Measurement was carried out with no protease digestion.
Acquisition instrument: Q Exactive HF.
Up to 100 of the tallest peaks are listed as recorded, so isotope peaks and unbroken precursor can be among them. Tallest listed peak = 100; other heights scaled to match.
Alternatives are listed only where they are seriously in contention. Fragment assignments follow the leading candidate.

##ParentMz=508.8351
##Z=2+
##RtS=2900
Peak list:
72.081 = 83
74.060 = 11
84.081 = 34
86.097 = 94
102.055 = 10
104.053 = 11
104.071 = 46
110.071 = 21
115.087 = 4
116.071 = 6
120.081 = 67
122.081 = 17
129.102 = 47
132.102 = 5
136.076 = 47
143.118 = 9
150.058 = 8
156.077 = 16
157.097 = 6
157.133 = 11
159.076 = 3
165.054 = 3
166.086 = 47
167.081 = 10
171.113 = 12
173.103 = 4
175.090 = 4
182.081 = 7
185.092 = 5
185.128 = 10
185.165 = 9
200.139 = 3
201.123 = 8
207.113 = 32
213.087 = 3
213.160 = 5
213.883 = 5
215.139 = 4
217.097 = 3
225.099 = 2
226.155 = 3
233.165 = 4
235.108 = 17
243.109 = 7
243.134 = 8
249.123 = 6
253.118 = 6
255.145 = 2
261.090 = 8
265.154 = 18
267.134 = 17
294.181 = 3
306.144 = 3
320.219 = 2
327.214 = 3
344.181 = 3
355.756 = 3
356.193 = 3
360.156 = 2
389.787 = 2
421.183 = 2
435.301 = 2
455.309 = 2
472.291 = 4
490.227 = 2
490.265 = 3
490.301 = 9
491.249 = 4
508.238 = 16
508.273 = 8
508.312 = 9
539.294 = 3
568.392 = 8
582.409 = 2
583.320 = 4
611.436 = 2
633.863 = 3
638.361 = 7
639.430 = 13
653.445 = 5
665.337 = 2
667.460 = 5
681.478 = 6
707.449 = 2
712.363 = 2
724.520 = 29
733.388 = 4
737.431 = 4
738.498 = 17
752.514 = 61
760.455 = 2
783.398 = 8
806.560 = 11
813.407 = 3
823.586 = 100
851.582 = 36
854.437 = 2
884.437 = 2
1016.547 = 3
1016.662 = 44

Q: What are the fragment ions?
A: 72.081 V immonium | 84.081 K-NH3 immonium | 86.097 L/I immonium | 120.081 F immonium | 143.118 a2 | 166.086 y1 | 171.113 b2 | 265.154 y2 | 320.219 b6^2+ | 327.214 b3 | 455.309 b4 | 568.392 b5 | 611.436 a6 | 639.430 b6 | 724.520 a7 | 752.514 b7 | 823.586 a8 | 851.582 b8 | 1016.662 precursor

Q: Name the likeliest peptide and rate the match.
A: VARKLALVF [0.99]

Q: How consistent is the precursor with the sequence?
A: Calc. m/z 508.8344, error +1.4 ppm.